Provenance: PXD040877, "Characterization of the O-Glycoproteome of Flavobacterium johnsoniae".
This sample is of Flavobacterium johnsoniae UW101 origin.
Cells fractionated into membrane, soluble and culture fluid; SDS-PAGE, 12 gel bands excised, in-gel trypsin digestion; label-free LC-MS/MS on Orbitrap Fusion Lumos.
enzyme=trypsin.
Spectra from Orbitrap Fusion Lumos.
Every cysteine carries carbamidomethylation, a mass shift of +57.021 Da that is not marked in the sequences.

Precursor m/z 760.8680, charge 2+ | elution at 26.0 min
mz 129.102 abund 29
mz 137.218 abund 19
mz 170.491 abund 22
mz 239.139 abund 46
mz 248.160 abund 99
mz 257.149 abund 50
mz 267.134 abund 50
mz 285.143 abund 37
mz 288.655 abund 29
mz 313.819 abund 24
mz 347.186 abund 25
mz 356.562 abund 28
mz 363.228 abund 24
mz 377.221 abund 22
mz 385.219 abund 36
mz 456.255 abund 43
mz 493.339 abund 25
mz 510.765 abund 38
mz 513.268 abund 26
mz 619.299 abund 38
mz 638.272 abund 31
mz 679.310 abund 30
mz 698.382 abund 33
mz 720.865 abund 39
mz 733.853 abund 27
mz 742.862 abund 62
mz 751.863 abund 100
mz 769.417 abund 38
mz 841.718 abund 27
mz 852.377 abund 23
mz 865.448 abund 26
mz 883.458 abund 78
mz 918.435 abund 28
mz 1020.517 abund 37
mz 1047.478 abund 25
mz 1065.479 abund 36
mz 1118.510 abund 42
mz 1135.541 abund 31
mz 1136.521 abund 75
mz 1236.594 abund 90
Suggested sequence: [Acetyl]-ELTDHNALEAHTK
Certainty: 0.50
Neutral mass: 1519.721 Da
Interpreted peaks: 751.863 precursor-H2O^2; 248.160 y2; 1236.594 y11; 883.458 y8; 1136.521 b10; 257.149 a2; 267.134 b2-H2O; 456.255 y4; 1118.510 b10-H2O; 769.417 y7; 510.765 y9^2; 1020.517 y9; 285.143 b2; 385.219 y3; 1065.479 b9; 698.382 y6; 638.272 b5; 1135.541 y10; 679.310 b12-NH3^2; 129.102 y1-H2O; 918.435 b8-H2O; 865.448 y8-H2O; 1047.478 b9-H2O